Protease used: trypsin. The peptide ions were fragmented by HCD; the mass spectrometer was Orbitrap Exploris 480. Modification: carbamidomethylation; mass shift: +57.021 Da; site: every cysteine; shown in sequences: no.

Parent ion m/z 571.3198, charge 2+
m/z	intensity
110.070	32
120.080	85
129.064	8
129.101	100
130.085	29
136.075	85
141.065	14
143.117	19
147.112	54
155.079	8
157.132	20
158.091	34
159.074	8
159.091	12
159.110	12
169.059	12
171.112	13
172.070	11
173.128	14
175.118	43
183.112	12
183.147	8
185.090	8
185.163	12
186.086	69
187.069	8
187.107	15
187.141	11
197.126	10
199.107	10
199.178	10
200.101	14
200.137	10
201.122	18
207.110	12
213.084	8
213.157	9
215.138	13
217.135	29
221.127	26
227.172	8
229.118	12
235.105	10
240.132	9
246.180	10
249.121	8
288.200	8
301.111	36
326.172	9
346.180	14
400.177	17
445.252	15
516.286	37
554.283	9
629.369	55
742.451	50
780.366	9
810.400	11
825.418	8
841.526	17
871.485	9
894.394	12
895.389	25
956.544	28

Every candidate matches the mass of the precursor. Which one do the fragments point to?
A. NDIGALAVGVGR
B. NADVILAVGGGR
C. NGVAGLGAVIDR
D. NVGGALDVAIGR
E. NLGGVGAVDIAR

B. How many b and y ions does each candidate match? 3 for A, 11 for B, 3 for C, 2 for D and 1 for E.

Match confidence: 99%
Interpreted peaks: 186.086 = b2, 629.369 = y7, 742.451 = y8, 175.118 = y1, 516.286 = y6, 301.111 = b3, 158.091 = a2, 956.544 = y10, 841.526 = y9, 400.177 = b4, 445.252 = y5, 346.180 = y4, 169.059 = b2-NH3, 172.070 = internal GGG